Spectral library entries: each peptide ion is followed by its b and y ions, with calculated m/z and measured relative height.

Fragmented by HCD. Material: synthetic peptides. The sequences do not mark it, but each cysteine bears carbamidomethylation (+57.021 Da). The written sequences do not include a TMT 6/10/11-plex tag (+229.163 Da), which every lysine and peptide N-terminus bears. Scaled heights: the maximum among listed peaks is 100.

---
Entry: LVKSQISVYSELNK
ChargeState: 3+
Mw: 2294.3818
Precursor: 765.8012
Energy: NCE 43
ms2:
  - {MZ: 343.254, ab: 60, ion: "b1"}
  - {MZ: 376.276, ab: 48, ion: "y1"}
  - {MZ: 400.294, ab: 16, ion: "b3 2+"}
  - {MZ: 442.323, ab: 30, ion: "b2"}
  - {MZ: 443.810, ab: 22, ion: "b4 2+"}
  - {MZ: 490.319, ab: 46, ion: "y2"}
  - {MZ: 507.839, ab: 100, ion: "b5 2+"}
  - {MZ: 564.381, ab: 37, ion: "b6 2+"}
  - {MZ: 603.403, ab: 28, ion: "y3"}
  - {MZ: 607.897, ab: 66, ion: "b7 2+"}
  - {MZ: 657.431, ab: 15, ion: "b8 2+"}
  - {MZ: 732.445, ab: 10, ion: "y4"}
  - {MZ: 738.963, ab: 6, ion: "b9 2+"}
  - {MZ: 782.479, ab: 3, ion: "b10 2+"}
  - {MZ: 799.581, ab: 6, ion: "b3"}
  - {MZ: 819.477, ab: 17, ion: "y5"}
  - {MZ: 847.000, ab: 1, ion: "b11 2+"}
  - {MZ: 886.613, ab: 4, ion: "b4"}
  - {MZ: 982.541, ab: 13, ion: "y6"}
  - {MZ: 1014.671, ab: 9, ion: "b5"}
  - {MZ: 1081.609, ab: 3, ion: "y7"}
  - {MZ: 1127.755, ab: 3, ion: "b6"}
  - {MZ: 1168.641, ab: 6, ion: "y8"}
  - {MZ: 1214.787, ab: 4, ion: "b7"}
  - {MZ: 1281.725, ab: 1, ion: "y9"}

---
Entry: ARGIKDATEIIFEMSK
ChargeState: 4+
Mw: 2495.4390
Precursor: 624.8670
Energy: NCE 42
ms2:
  - {MZ: 367.238, ab: 22, ion: "b6 3+"}
  - {MZ: 376.276, ab: 28, ion: "y1"}
  - {MZ: 424.599, ab: 2, ion: "b8 3+"}
  - {MZ: 457.308, ab: 1, ion: "b2"}
  - {MZ: 463.308, ab: 45, ion: "y2"}
  - {MZ: 467.614, ab: 49, ion: "b9 3+"}
  - {MZ: 492.275, ab: 1, ion: "y6 2+"}
  - {MZ: 492.840, ab: 1, ion: "b5 2+"}
  - {MZ: 505.308, ab: 15, ion: "b10 3+"}
  - {MZ: 543.003, ab: 6, ion: "b11 3+"}
  - {MZ: 548.817, ab: 2, ion: "y7 2+"}
  - {MZ: 550.353, ab: 23, ion: "b6 2+"}
  - {MZ: 585.872, ab: 3, ion: "b7 2+"}
  - {MZ: 592.026, ab: 1, ion: "b12 3+"}
  - {MZ: 594.348, ab: 34, ion: "y3"}
  - {MZ: 613.339, ab: 2, ion: "y8 2+"}
  - {MZ: 635.040, ab: 1, ion: "b13 3+"}
  - {MZ: 636.395, ab: 9, ion: "b8 2+"}
  - {MZ: 700.917, ab: 100, ion: "b9 2+"}
  - {MZ: 723.391, ab: 20, ion: "y4"}
  - {MZ: 757.459, ab: 33, ion: "b10 2+"}
  - {MZ: 814.001, ab: 11, ion: "b11 2+"}
  - {MZ: 870.459, ab: 18, ion: "y5"}
  - {MZ: 887.535, ab: 2, ion: "b12 2+"}
  - {MZ: 952.056, ab: 2, ion: "b13 2+"}
  - {MZ: 983.543, ab: 2, ion: "y6"}
  - {MZ: 1400.826, ab: 2, ion: "b9"}

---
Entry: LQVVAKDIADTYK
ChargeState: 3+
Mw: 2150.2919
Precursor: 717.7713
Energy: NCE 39
ms2:
  - {MZ: 343.254, ab: 53, ion: "b1"}
  - {MZ: 376.276, ab: 41, ion: "y1"}
  - {MZ: 471.313, ab: 46, ion: "b2"}
  - {MZ: 539.339, ab: 17, ion: "y2"}
  - {MZ: 549.376, ab: 13, ion: "b6 2+"}
  - {MZ: 570.381, ab: 32, ion: "b3"}
  - {MZ: 606.889, ab: 100, ion: "b7 2+"}
  - {MZ: 640.387, ab: 63, ion: "y3"}
  - {MZ: 663.431, ab: 17, ion: "b8 2+"}
  - {MZ: 669.450, ab: 19, ion: "b4"}
  - {MZ: 698.950, ab: 10, ion: "b9 2+"}
  - {MZ: 706.414, ab: 8, ion: "y8 2+"}
  - {MZ: 740.487, ab: 10, ion: "b5"}
  - {MZ: 741.932, ab: 14, ion: "y9 2+"}
  - {MZ: 755.414, ab: 18, ion: "y4"}
  - {MZ: 756.464, ab: 52, ion: "b10 2+"}
  - {MZ: 791.466, ab: 16, ion: "y10 2+"}
  - {MZ: 806.987, ab: 8, ion: "b11 2+"}
  - {MZ: 826.451, ab: 20, ion: "y5"}
  - {MZ: 841.000, ab: 11, ion: "y11 2+"}
  - {MZ: 888.519, ab: 4, ion: "b12 2+"}
  - {MZ: 905.030, ab: 15, ion: "y12 2+"}
  - {MZ: 939.535, ab: 20, ion: "y6"}
  - {MZ: 1054.562, ab: 8, ion: "y7"}
  - {MZ: 1212.772, ab: 3, ion: "b7"}

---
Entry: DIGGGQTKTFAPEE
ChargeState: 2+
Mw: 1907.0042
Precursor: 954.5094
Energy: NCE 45
ms2:
  - {MZ: 277.103, ab: 3, ion: "y2"}
  - {MZ: 345.197, ab: 100, ion: "b1"}
  - {MZ: 374.156, ab: 12, ion: "y3"}
  - {MZ: 445.193, ab: 1, ion: "y4"}
  - {MZ: 458.281, ab: 13, ion: "b2"}
  - {MZ: 515.303, ab: 9, ion: "b3"}
  - {MZ: 572.324, ab: 7, ion: "b4"}
  - {MZ: 608.359, ab: 10, ion: "b8 2+"}
  - {MZ: 629.346, ab: 8, ion: "b5"}
  - {MZ: 658.882, ab: 6, ion: "b9 2+"}
  - {MZ: 732.417, ab: 3, ion: "b10 2+"}
  - {MZ: 757.404, ab: 12, ion: "b6"}
  - {MZ: 858.452, ab: 5, ion: "b7"}

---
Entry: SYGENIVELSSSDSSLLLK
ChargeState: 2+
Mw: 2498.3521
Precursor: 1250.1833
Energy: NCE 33
ms2:
  - {MZ: 317.202, ab: 18, ion: "b1"}
  - {MZ: 376.276, ab: 100, ion: "y1"}
  - {MZ: 480.266, ab: 21, ion: "b2"}
  - {MZ: 489.360, ab: 51, ion: "y2"}
  - {MZ: 537.287, ab: 7, ion: "b3"}
  - {MZ: 602.444, ab: 30, ion: "y3"}
  - {MZ: 666.330, ab: 27, ion: "b4"}
  - {MZ: 715.528, ab: 13, ion: "y4"}
  - {MZ: 780.373, ab: 53, ion: "b5"}
  - {MZ: 802.560, ab: 10, ion: "y5"}
  - {MZ: 889.592, ab: 49, ion: "y6"}
  - {MZ: 893.457, ab: 57, ion: "b6"}
  - {MZ: 992.525, ab: 50, ion: "b7"}
  - {MZ: 1004.619, ab: 13, ion: "y7"}
  - {MZ: 1091.651, ab: 12, ion: "y8"}
  - {MZ: 1121.568, ab: 47, ion: "b8"}
  - {MZ: 1178.683, ab: 18, ion: "y9"}
  - {MZ: 1234.652, ab: 28, ion: "b9"}
  - {MZ: 1265.715, ab: 34, ion: "y10"}
  - {MZ: 1321.684, ab: 11, ion: "b10"}
  - {MZ: 1378.799, ab: 17, ion: "y11"}
  - {MZ: 1507.842, ab: 16, ion: "y12"}
  - {MZ: 1606.910, ab: 12, ion: "y13"}
  - {MZ: 1610.775, ab: 10, ion: "b13"}

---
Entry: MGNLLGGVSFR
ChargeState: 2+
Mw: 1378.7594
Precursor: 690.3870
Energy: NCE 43
ms2:
  - {MZ: 175.119, ab: 93, ion: "y1"}
  - {MZ: 322.187, ab: 18, ion: "y2"}
  - {MZ: 361.211, ab: 35, ion: "b1"}
  - {MZ: 409.219, ab: 15, ion: "y3"}
  - {MZ: 418.232, ab: 23, ion: "b2"}
  - {MZ: 508.288, ab: 6, ion: "y4"}
  - {MZ: 532.275, ab: 100, ion: "b3"}
  - {MZ: 565.309, ab: 10, ion: "y5"}
  - {MZ: 622.331, ab: 26, ion: "y6"}
  - {MZ: 645.359, ab: 87, ion: "b4"}
  - {MZ: 735.415, ab: 21, ion: "y7"}
  - {MZ: 758.443, ab: 30, ion: "b5"}
  - {MZ: 815.465, ab: 24, ion: "b6"}
  - {MZ: 848.499, ab: 10, ion: "y8"}
  - {MZ: 872.486, ab: 58, ion: "b7"}
  - {MZ: 962.542, ab: 7, ion: "y9"}
  - {MZ: 971.555, ab: 11, ion: "b8"}
  - {MZ: 1019.563, ab: 30, ion: "y10"}
  - {MZ: 1058.587, ab: 6, ion: "b9"}

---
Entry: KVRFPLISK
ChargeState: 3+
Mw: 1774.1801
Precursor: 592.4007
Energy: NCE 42
ms2:
  - {MZ: 294.218, ab: 17, ion: "b1 2+"}
  - {MZ: 343.752, ab: 12, ion: "b2 2+"}
  - {MZ: 376.276, ab: 63, ion: "y1"}
  - {MZ: 393.768, ab: 3, ion: "y5 2+"}
  - {MZ: 421.802, ab: 79, ion: "b3 2+"}
  - {MZ: 463.308, ab: 100, ion: "y2"}
  - {MZ: 467.302, ab: 3, ion: "y6 2+"}
  - {MZ: 495.337, ab: 9, ion: "b4 2+"}
  - {MZ: 543.863, ab: 8, ion: "b5 2+"}
  - {MZ: 545.353, ab: 5, ion: "y7 2+"}
  - {MZ: 576.392, ab: 63, ion: "y3"}
  - {MZ: 594.887, ab: 10, ion: "y8 2+"}
  - {MZ: 600.405, ab: 23, ion: "b6 2+"}
  - {MZ: 656.947, ab: 12, ion: "b7 2+"}
  - {MZ: 686.497, ab: 12, ion: "b2"}
  - {MZ: 689.476, ab: 20, ion: "y4"}
  - {MZ: 700.463, ab: 9, ion: "b8 2+"}
  - {MZ: 786.529, ab: 67, ion: "y5"}
  - {MZ: 842.598, ab: 3, ion: "b3"}
  - {MZ: 933.597, ab: 17, ion: "y6"}
  - {MZ: 1089.698, ab: 2, ion: "y7"}
  - {MZ: 1199.803, ab: 5, ion: "b6"}

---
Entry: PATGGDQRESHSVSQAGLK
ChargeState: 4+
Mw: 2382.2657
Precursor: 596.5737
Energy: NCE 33
ms2:
  - {MZ: 376.276, ab: 79, ion: "y1"}
  - {MZ: 455.895, ab: 21, ion: "b11 3+"}
  - {MZ: 484.906, ab: 59, ion: "b12 3+"}
  - {MZ: 489.360, ab: 15, ion: "y2"}
  - {MZ: 517.929, ab: 20, ion: "b13 3+"}
  - {MZ: 546.381, ab: 100, ion: "y3"}
  - {MZ: 546.939, ab: 33, ion: "b14 3+"}
  - {MZ: 589.625, ab: 43, ion: "b15 3+"}
  - {MZ: 613.305, ab: 67, ion: "b16 3+"}
  - {MZ: 614.810, ab: 16, ion: "b10 2+"}
  - {MZ: 617.418, ab: 62, ion: "y4"}
  - {MZ: 632.312, ab: 23, ion: "b17 3+"}
  - {MZ: 683.339, ab: 15, ion: "b11 2+"}
  - {MZ: 726.855, ab: 38, ion: "b12 2+"}
  - {MZ: 728.378, ab: 45, ion: "b6"}
  - {MZ: 776.389, ab: 32, ion: "b13 2+"}
  - {MZ: 819.905, ab: 16, ion: "b14 2+"}
  - {MZ: 832.509, ab: 30, ion: "y6"}

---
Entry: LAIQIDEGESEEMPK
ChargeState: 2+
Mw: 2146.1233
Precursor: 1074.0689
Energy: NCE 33
ms2:
  - {MZ: 343.254, ab: 31, ion: "b1"}
  - {MZ: 376.276, ab: 9, ion: "y1"}
  - {MZ: 414.291, ab: 48, ion: "b2"}
  - {MZ: 473.328, ab: 100, ion: "y2"}
  - {MZ: 527.375, ab: 34, ion: "b3"}
  - {MZ: 604.369, ab: 21, ion: "y3"}
  - {MZ: 655.434, ab: 38, ion: "b4"}
  - {MZ: 733.412, ab: 8, ion: "y4"}
  - {MZ: 768.518, ab: 15, ion: "b5"}
  - {MZ: 862.454, ab: 4, ion: "y5"}
  - {MZ: 883.545, ab: 27, ion: "b6"}
  - {MZ: 949.486, ab: 11, ion: "y6"}
  - {MZ: 1012.588, ab: 9, ion: "b7"}
  - {MZ: 1069.609, ab: 4, ion: "b8"}
  - {MZ: 1078.529, ab: 2, ion: "y7"}
  - {MZ: 1135.550, ab: 8, ion: "y8"}
  - {MZ: 1198.652, ab: 6, ion: "b9"}
  - {MZ: 1264.593, ab: 10, ion: "y9"}
  - {MZ: 1285.684, ab: 2, ion: "b10"}
  - {MZ: 1379.620, ab: 9, ion: "y10"}
  - {MZ: 1414.726, ab: 4, ion: "b11"}
  - {MZ: 1492.704, ab: 5, ion: "y11"}
  - {MZ: 1543.769, ab: 8, ion: "b12"}
  - {MZ: 1620.762, ab: 3, ion: "y12"}
  - {MZ: 1674.809, ab: 5, ion: "b13"}
  - {MZ: 1733.847, ab: 1, ion: "y13"}
  - {MZ: 1804.884, ab: 1, ion: "y14"}

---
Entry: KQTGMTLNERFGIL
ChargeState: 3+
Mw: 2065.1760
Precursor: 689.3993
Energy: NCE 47
ms2:
  - {MZ: 132.102, ab: 22, ion: "y1"}
  - {MZ: 245.186, ab: 12, ion: "y2"}
  - {MZ: 294.218, ab: 45, ion: "b1 2+"}
  - {MZ: 358.247, ab: 39, ion: "b2 2+"}
  - {MZ: 408.771, ab: 51, ion: "b3 2+"}
  - {MZ: 437.282, ab: 96, ion: "b4 2+"}
  - {MZ: 502.802, ab: 94, ion: "b5 2+"}
  - {MZ: 553.326, ab: 100, ion: "b6 2+"}
  - {MZ: 587.428, ab: 34, ion: "b1"}
  - {MZ: 605.377, ab: 41, ion: "y5"}
  - {MZ: 609.868, ab: 34, ion: "b7 2+"}
  - {MZ: 666.889, ab: 43, ion: "b8 2+"}
  - {MZ: 715.487, ab: 12, ion: "b2"}
  - {MZ: 731.410, ab: 13, ion: "b9 2+"}
  - {MZ: 734.420, ab: 10, ion: "y6"}
  - {MZ: 848.462, ab: 23, ion: "y7"}
  - {MZ: 873.556, ab: 15, ion: "b4"}
  - {MZ: 961.547, ab: 9, ion: "y8"}
  - {MZ: 1004.596, ab: 6, ion: "b5"}
  - {MZ: 1062.594, ab: 12, ion: "y9"}
  - {MZ: 1193.635, ab: 5, ion: "y10"}
  - {MZ: 1250.656, ab: 16, ion: "y11"}
  - {MZ: 1351.704, ab: 6, ion: "y12"}